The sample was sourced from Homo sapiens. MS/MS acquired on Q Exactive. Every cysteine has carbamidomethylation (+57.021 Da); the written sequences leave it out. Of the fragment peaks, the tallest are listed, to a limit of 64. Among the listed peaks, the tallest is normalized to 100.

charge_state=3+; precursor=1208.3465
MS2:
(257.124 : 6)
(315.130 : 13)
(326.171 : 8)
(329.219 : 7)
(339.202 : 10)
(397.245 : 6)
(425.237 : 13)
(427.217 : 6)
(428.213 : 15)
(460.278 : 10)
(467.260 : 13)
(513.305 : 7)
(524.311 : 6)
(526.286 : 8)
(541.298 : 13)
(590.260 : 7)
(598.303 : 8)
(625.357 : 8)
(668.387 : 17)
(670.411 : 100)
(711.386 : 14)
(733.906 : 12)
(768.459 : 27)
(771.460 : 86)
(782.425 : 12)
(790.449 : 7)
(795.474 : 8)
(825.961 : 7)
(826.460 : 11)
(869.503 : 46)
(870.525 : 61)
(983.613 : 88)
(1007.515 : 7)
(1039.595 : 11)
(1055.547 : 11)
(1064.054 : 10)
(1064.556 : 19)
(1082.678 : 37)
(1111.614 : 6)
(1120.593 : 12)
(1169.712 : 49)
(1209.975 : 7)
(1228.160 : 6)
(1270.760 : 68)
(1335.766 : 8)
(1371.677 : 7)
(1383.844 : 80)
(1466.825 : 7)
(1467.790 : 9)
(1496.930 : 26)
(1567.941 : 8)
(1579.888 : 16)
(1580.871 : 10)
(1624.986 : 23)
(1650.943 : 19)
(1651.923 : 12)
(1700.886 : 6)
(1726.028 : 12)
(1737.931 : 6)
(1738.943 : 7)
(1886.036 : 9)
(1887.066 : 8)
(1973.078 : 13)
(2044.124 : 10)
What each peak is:
670.411,y6
983.613,y9
771.460,y7
1383.844,y13
1270.760,y12
870.525,y8
1169.712,y11
869.503,b8
1082.678,y10
768.459,b7
1496.930,y14
1624.986,y16
1650.943,b15
1064.556,b20++ iso1
668.387,b12++
1579.888,b14
428.213,b4
711.386,int(PLQQML)
541.298,b5
425.237,int(PLDV)
1973.078,y19
467.260,int(PLQQ)
315.130,b3
1651.923,b15 iso1
733.906,b13++
1120.593,b21++
1726.028,y17
826.460,b15++ iso1
1055.547,b20-NH3++
1580.871,b14 iso1
339.202,int(PLQ)
1064.054,b20++
460.278,y4
2044.124,y20
1886.036,y18
326.171,int(PLD)
1335.766,b12
1567.941,y15
598.303,int(PLQQM)
1887.066,y18 iso1
1738.943,b33++
329.219,int(KVT)
513.305,a5
825.961,b15++
1466.825,b13
790.449,b14++
524.311,int(PLDVV)
257.124,int(QQ)
427.217,int(TPLD)
1737.931,b16
Peptide: GQEIIKVTPLQQMLASCTGAILTSVIVTPLDVVK, near certain
PTMs: only the fixed ones | Monoisotopic mass: 3622.0089 Da | Error: +2.4 ppm | Matched intensity: 91% | Cleavages seen: 24 of 33 | Protein match: Mitochondrial glutathione transporter SLC25A40 (SLC25A40, Q8TBP6) | Position in protein: 7-40 | Measured neutral mass: 3622.018 Da | Order not fixed by the main ion series: G1-E3, K6-V7, P9-Q12, P29-L30, D31-V33